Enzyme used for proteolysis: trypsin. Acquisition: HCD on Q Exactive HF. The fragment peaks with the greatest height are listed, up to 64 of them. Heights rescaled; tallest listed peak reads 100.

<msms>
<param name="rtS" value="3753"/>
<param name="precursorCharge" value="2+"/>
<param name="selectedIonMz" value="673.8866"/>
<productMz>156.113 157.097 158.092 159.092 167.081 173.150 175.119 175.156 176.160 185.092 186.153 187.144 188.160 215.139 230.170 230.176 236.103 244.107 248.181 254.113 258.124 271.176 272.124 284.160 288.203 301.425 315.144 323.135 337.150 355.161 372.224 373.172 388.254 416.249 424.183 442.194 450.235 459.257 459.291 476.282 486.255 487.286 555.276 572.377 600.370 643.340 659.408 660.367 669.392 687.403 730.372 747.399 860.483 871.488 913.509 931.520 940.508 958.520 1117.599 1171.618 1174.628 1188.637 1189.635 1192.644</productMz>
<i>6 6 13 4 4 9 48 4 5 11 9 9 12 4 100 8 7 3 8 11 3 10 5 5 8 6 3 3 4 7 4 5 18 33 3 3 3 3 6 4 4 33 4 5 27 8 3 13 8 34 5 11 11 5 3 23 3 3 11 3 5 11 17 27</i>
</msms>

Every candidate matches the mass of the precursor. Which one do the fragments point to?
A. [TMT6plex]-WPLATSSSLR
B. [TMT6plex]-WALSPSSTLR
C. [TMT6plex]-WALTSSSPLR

B, [TMT6plex]-WALSPSSTLR.

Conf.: 99%
Marked peaks: 230.170 (whole tag); 175.119 (y1); 687.403 (b4); 416.249 (b1); 487.286 (b2); 600.370 (b3); 931.520 (y9); 388.254 (a1); 158.092 (y1-NH3); 660.367 (y6); 747.399 (y7); 185.092 (SP internal); 860.483 (y8); 254.113 (SPS-H2O internal); 271.176 (y2-NH3); 187.144 (TL-CO internal); 669.392 (b4-H2O); 643.340 (y6-NH3); 288.203 (y2); 157.097 (SP-CO internal); 459.291 (a2); 572.377 (a3); 871.488 (b6); 272.124 (SPS internal); 373.172 (PSST internal); 730.372 (y7-NH3); 215.139 (TL internal); 476.282 (y4); 486.255 (PSSTL internal); 159.092 (Imm-W); 167.081 (SP-H2O internal); 372.224 (y3-NH3); 659.408 (a4); 958.520 (b7); 913.509 (y9-H2O); 459.257 (y4-NH3); 940.508 (b7-H2O)